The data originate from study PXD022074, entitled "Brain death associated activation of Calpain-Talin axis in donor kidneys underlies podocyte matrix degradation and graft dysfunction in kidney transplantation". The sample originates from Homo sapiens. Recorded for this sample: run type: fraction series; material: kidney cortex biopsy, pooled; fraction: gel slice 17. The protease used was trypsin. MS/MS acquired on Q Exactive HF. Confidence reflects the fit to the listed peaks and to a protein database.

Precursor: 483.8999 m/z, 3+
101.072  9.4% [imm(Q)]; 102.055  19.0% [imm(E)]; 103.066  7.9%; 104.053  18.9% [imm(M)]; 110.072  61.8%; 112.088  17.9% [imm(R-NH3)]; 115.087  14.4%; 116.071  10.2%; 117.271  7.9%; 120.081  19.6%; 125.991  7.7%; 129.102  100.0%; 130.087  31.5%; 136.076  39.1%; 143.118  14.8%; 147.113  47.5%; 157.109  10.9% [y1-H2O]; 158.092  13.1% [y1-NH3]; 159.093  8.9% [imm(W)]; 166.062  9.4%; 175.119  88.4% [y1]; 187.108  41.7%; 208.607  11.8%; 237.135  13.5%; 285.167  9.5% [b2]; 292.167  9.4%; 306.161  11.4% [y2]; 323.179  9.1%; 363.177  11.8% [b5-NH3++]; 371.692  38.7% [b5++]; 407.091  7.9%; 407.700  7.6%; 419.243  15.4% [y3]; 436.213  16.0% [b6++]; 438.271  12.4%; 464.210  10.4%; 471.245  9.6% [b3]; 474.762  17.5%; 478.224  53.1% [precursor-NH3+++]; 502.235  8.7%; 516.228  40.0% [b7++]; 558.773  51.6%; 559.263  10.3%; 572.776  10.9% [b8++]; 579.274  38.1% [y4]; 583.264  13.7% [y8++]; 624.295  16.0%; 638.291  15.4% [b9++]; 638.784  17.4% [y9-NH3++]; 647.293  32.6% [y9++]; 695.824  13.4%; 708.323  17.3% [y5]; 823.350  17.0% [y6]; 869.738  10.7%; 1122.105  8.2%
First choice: RQWRDEC[Carbamidomethyl]LMR, probability 99%
Molecular formula: C59H96N22O17S2
Monoisotopic mass: 1448.6765 Da
Mass error: +0.9 ppm
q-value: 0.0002
Source protein: Lambda-crystallin homolog (CRYL1, Q9Y2S2)
Taxon: Homo sapiens
Observed mass: 1448.678 Da